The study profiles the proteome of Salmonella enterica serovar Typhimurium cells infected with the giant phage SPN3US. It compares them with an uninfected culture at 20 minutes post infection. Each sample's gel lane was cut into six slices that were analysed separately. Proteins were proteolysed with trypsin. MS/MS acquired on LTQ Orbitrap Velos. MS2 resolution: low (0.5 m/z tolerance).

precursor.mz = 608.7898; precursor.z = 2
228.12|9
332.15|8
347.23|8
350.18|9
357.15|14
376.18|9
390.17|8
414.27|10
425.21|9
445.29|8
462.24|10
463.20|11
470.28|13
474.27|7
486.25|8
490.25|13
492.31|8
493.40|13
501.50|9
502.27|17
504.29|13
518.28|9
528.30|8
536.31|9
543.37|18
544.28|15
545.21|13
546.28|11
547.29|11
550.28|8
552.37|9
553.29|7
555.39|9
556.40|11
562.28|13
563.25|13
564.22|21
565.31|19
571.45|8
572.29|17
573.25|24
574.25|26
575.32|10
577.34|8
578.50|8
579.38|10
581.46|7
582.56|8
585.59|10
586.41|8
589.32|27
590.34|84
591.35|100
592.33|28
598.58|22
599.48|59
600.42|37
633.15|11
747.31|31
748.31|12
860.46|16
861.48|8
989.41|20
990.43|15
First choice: INELNEQNDK
Match confidence: 99%
Formula: C49H81N15O21
Share of listed intensity explained: 23%
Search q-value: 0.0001
Precursor neutral mass: 1215.565 Da
Order taken from the database: N8-K10
Assignments: [(228.12, "b(2)"), (357.15, "b(3)"), (376.18, "y(3)"), (470.28, "b(4)"), (504.29, "y(4)"), (552.37, "y(9)²⁺"), (599.48, "precursor-H2O²⁺"), (633.15, "y(5)"), (747.31, "y(6)"), (748.31, "y(6) iso1"), (860.46, "y(7)"), (861.48, "y(7) iso1"), (989.41, "y(8)"), (990.43, "y(8) iso1")]